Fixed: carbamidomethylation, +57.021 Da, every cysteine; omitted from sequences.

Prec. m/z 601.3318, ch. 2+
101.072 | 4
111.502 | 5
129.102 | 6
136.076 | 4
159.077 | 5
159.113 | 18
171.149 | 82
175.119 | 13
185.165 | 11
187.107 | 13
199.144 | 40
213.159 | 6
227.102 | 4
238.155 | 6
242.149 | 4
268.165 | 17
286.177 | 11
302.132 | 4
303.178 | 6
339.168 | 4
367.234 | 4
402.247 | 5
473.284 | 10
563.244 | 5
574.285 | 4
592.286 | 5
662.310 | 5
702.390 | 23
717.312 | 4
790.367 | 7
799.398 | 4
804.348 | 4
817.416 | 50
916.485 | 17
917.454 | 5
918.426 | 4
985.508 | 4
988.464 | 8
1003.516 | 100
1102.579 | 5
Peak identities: 101.072 -> Imm-Q, 159.113 -> internal VS-CO, 171.149 -> a2, 175.119 -> y1, 187.107 -> internal VS, 199.144 -> b2, 268.165 -> b3-H2O, 286.177 -> b3, 302.132 -> internal SVD, 303.178 -> y2, 367.234 -> b4-H2O, 402.247 -> y3, 473.284 -> y4, 702.390 -> y6, 799.398 -> y7-H2O, 817.416 -> y7, 916.485 -> y8, 985.508 -> y9-H2O, 1003.516 -> y9, 1102.579 -> y10
Rank 1: VVSVDTQAVQR
Confidence in the match: confident
Molecular formula: C50H88N16O18; Matched intensity: 80%; Measured neutral mass: 1200.649 Da; Order not fixed by the main ion series: T6-Q7

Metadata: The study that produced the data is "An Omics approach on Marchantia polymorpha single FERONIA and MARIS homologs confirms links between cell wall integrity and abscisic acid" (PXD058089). The specimen is from Marchantia polymorpha. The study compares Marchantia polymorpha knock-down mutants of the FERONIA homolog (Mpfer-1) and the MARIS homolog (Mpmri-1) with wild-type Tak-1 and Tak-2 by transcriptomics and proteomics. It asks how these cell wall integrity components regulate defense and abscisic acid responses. Conditions of this sample: run type: fraction series; material: thallus with rhizoids; pooled conditions: Tak-1, Tak-2, Mpfer-1, Mpmri-1; extract: strong cation exchange fractionation; fraction: SCX fraction 5. Digestion: trypsin. Instrument used: Q Exactive Plus. Fragmentation used: HCD.